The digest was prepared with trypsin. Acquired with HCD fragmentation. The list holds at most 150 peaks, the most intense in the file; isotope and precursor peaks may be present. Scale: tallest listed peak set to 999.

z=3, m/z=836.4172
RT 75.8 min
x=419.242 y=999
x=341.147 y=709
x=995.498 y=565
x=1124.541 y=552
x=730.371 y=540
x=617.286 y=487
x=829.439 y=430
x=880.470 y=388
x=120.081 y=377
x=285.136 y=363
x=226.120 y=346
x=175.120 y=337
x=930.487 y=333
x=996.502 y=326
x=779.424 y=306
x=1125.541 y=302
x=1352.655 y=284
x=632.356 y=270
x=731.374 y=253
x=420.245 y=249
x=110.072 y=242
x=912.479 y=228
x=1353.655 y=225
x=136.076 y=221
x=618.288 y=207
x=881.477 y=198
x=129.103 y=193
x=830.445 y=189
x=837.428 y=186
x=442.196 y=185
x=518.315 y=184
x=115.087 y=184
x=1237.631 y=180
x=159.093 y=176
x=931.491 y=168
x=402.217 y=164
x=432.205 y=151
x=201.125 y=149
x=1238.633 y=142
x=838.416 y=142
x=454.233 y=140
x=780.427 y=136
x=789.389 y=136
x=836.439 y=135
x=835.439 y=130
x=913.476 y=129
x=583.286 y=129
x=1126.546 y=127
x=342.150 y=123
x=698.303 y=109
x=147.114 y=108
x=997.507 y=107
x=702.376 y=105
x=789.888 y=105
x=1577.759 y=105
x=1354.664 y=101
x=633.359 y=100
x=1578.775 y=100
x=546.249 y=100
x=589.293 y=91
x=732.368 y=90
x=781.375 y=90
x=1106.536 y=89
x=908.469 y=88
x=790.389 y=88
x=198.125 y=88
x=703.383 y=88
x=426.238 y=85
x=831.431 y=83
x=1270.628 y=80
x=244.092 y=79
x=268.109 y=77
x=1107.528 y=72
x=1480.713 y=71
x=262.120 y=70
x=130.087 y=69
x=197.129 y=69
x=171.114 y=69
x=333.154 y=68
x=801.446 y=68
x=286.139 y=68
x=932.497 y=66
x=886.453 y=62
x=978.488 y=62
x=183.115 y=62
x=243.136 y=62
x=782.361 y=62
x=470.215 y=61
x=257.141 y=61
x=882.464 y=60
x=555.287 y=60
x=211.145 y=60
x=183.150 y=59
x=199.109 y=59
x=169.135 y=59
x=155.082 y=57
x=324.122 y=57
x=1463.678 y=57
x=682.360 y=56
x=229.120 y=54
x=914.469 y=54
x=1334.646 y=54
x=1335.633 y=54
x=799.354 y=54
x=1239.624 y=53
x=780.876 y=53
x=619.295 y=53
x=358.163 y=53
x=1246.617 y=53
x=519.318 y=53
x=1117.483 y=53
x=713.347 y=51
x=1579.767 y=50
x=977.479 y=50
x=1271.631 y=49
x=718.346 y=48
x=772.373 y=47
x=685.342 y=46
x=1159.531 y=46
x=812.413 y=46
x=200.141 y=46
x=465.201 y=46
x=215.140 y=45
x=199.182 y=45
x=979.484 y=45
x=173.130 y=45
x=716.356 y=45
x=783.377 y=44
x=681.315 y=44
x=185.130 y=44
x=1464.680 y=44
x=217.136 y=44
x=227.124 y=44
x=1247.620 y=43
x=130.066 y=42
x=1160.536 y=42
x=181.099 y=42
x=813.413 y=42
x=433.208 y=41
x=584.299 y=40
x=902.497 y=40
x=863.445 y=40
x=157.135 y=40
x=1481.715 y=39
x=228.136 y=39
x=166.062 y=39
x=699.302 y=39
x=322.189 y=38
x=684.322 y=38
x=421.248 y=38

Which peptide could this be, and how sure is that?
FHFNAIVTPQDLEDTFNVPFR
P(correct): 0.99

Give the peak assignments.
110.072 H immonium, 120.081 F immonium, 157.135 internal AI-28, 169.135 internal VP-28, 171.114 internal TP-28, 173.130 internal VT-28, 175.120 y1, 181.099 internal TP-18, 183.115 internal VT-18, 185.130 internal AI, 197.129 internal VP, 198.125 internal PQ-28, 199.109 internal TP, 201.125 internal VT, 215.140 internal LE-28, 226.120 internal PQ, 227.124 internal PQ iso1, 229.120 internal DL, 243.136 internal LE, 244.092 internal QD, 257.141 a2, 262.120 internal FN, 285.136 b2, 286.139 b2 iso1, 322.189 y2, 341.147 internal PQD, 342.150 internal PQD iso1, 358.163 internal DLE, 402.217 y3-17, 419.242 y3, 420.245 y3 iso1, 421.248 y3 iso2, 426.238 internal VTPQ, 432.205 b3, 433.208 b3 iso1, 442.196 internal TPQD, 454.233 internal PQDL, 470.215 internal HFNA, 518.315 y4, 519.318 y4 iso1, 546.249 b4, 589.293 a5, 617.286 b5, 618.288 b5 iso1, 619.295 b5 iso2, 632.356 y5, 633.359 y5 iso1, 698.303 internal PQDLED, 699.302 internal PQDLED iso1, 702.376 a6, 703.383 a6 iso1, 713.347 b6-17, 730.371 b6, 731.374 b6 iso1, 779.424 y6, 780.427 y6 iso1, 780.876 y13-17^2, 781.375 y13-17^2 iso1, 789.389 y13^2, 789.888 y13^2 iso1, 790.389 y13^2 iso2, 801.446 a7, 812.413 b7-17, 813.413 b7-17 iso1, 829.439 b7, 830.445 b7 iso1, 863.445 y7-17, 880.470 y7, 881.477 y7 iso1, 902.497 a8, 912.479 b8-18, 913.476 b8-18 iso1, 930.487 b8, 931.491 b8 iso1, 932.497 b8 iso2, 995.498 y8, 996.502 y8 iso1, 997.507 y8 iso2, 1106.536 y9-18, 1124.541 y9, 1125.541 y9 iso1, 1126.546 y9 iso2, 1237.631 y10, 1238.633 y10 iso1, 1270.628 b11, 1271.631 b11 iso1, 1334.646 y11-18, 1335.633 y11-17, 1352.655 y11, 1353.655 y11 iso1, 1354.664 y11 iso2, 1463.678 y12-17, 1464.680 y12-17 iso1, 1480.713 y12, 1481.715 y12 iso1, 1577.759 y13, 1578.775 y13 iso1, 1579.767 y13 iso2

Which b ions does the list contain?
b2, b3, b4, b5, b6, b7, b8 and b11.

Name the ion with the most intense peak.
m/z 419.242 represents y3, namely the last 3 residues (PFR), charge 1+.

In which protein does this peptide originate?
Fibronectin type III-like domain-containing protein (CFC21_061413, A0A9R1KGU0), residues 226 to 246 (not unique: other genes encoding it, 1).

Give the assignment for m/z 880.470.
The signal at m/z 880.470 is annotated y7: the last 7 residues (TFNVPFR), charge 1+.